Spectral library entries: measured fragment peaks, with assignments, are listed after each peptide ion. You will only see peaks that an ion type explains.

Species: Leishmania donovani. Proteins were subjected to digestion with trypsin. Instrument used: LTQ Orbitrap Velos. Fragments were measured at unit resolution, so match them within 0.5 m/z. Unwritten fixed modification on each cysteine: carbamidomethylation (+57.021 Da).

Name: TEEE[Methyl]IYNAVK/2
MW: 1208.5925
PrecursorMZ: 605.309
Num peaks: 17
203.07 8 a2
228.10 18 y2-H2O
231.05 42 b2
360.30 12 b3
413.23 53 y4-H2O
431.30 44 y4
475.18 24 a4
503.29 24 b4
707.42 30 y6
779.23 8 b6
833.43 9 y7-NH3
850.44 47 y7
851.63 17 y7 isotope
875.52 8 b7-H2O
893.50 8 b7
964.34 10 b8
979.61 100 y8
Conf.: 90%